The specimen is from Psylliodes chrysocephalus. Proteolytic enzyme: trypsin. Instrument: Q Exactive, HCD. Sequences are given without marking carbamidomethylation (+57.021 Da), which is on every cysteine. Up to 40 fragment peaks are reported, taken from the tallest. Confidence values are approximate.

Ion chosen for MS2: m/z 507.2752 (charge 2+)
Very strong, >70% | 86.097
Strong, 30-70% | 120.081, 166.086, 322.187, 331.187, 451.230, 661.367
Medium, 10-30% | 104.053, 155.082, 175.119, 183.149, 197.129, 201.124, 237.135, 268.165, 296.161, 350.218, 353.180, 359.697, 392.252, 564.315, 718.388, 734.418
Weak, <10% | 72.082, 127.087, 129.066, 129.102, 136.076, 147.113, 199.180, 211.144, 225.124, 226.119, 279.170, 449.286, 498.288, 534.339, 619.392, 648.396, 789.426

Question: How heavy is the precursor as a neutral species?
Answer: Applying (m/z − 1.00728) × 2 yields 1012.536 Da.

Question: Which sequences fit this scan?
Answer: (-17.03)-QLAGPLEFR (prob. 0.99)

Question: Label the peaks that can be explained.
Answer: 86.097 immonium L/I | 120.081 immonium F | 127.087 internal GP-CO | 129.066 internal AG | 155.082 internal GP | 175.119 y1 | 183.149 internal PL-CO | 197.129 a2 | 211.144 internal PL | 225.124 b2 | 226.119 internal AGP | 268.165 a3 | 296.161 b3 | 322.187 y2 | 331.187 y5^2+ | 353.180 b4 | 359.697 y6^2+ | 451.230 y3 | 564.315 y4 | 661.367 y5 | 718.388 y6 | 789.426 y7

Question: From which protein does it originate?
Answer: Phosducin domain-containing protein (PSYICH_LOCUS8581, A0A9P0CYH7), residues 176 to 184.

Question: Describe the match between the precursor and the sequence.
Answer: Calculation gives m/z 507.2744, hence an error of +1.6 ppm.